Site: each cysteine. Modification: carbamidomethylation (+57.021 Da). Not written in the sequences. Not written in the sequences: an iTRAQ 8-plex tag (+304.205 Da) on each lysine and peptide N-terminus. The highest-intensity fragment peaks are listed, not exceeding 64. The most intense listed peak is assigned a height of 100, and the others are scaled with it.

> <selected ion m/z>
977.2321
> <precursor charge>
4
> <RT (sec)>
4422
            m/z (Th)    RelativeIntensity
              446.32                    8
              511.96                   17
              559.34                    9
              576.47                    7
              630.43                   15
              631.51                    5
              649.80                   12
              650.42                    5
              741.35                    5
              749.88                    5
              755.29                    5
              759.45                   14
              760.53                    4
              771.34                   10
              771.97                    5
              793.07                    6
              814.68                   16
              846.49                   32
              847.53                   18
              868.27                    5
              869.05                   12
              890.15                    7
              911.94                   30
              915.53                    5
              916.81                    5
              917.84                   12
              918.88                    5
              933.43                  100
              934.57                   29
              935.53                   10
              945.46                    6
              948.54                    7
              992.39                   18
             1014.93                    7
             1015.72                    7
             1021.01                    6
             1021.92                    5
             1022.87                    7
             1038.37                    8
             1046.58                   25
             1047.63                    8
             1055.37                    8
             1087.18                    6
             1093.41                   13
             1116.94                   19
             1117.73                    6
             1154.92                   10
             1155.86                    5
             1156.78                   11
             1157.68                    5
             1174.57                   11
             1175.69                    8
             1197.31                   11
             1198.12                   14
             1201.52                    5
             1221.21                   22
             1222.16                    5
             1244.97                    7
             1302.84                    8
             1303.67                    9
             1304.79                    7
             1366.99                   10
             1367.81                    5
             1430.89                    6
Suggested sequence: AKVDEFPLCGHM[Oxidation]VSDEYEQLSSEALEAAR
Confidence: very strong, 99%
Modifications: oxidation on M12 | Elemental formula: C154[13C]14H265N43[15N]2O57S2 | Monoisotopic mass: 3904.9073 Da | Precursor error: -2.0 ppm | Bonds covered: 14 of 28 | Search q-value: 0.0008 | Observed mass: 3904.899 Da | Order not fixed by the main ion series: A1-D4, P7-D15, E16-Y17, A27-R29
Peak labels: y9 = 933.43, y8 = 846.49, b18+++ = 911.94, y9 isotope = 934.57, y10 = 1046.58, b24+++ = 1116.94, y8 isotope = 847.53, b4++ = 511.96, y6 = 630.43, y7 = 759.45, b6++ = 649.80, b26+++ = 1197.31, y11 = 1174.57, b15+++ = 771.34, b18++ = 1366.99, y12 = 1303.67, y5 = 559.34, y10 isotope = 1047.63, y4 = 446.32, y11 isotope = 1175.69, b5++ = 576.47, b19++ = 1430.89, y9-H2O = 915.53, y6 isotope = 631.51, y7 isotope = 760.53

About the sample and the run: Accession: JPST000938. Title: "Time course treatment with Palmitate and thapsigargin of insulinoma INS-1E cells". The biological source of the sample is Rattus rattus. The sample: material: INS-1E insulinoma cells; strain: INS-1E. The enzyme used for digestion was trypsin. Spectra were acquired by CID fragmentation; the instrument was LTQ Orbitrap Velos. MS2 resolution: low (0.5 m/z tolerance).